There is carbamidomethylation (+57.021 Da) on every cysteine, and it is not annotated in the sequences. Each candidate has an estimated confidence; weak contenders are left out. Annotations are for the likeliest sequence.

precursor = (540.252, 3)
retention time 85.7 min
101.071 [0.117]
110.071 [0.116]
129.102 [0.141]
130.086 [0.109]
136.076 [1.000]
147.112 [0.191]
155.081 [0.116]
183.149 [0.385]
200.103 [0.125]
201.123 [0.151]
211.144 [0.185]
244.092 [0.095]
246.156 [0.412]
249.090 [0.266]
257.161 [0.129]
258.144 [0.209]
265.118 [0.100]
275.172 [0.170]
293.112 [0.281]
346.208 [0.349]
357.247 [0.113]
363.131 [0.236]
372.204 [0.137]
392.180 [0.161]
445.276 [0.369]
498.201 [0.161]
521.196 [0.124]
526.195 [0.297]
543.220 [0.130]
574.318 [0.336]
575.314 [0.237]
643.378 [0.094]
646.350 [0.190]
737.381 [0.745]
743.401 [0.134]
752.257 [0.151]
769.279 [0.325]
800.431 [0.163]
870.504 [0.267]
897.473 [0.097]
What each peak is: 147.112 -> y(1); 275.172 -> y(2); 346.208 -> y(3); 445.276 -> y(4); 574.318 -> y(5); 737.381 -> y(6); 249.090 -> b(2); 363.131 -> b(3); 526.195 -> b(4); 769.279 -> b(6); 129.102 -> y(1)-H2O; 130.086 -> y(1)-NH3; 257.161 -> y(2)-H2O; 258.144 -> y(2)-NH3; 752.257 -> b(6)-NH3; 498.201 -> a(4); 200.103 -> int. AQ; 244.092 -> int. QD; 265.118 -> int. YE-CO; 293.112 -> int. YE; 392.180 -> int. DIY; 521.196 -> int. NYQD; 101.071 -> immonium Q; 136.076 -> immonium Y
Top hit: TM[Oxidation]NYQDIYEVAQK, 99%
Modifications: oxidation on M2; Matched intensity: 68%; Backbone bonds with an ion: 10 of 12; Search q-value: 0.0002; Measured neutral mass: 1617.734 Da; Residues whose order the peaks leave open: T1-M2, Q5-D6

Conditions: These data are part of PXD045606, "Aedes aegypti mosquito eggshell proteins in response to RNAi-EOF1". The biological material was derived from Aedes aegypti aegypti. Eggshells enriched by Dounce homogenization and filtration, extracted in 6 M guanidine HCl, ethanol precipitated, run 1 cm into SDS-PAGE gel, in-gel trypsin/LysC digestion, Q Exactive Plus nanoESI LC-MS/MS. Conditions of this sample: material: eggshell from mature ovarian follicles; extract: 6 M guanidine hydrochloride extraction, gel band; time: 4 days after blood meal. Proteins were cut into peptides with trypsin. MS used: Q Exactive Plus.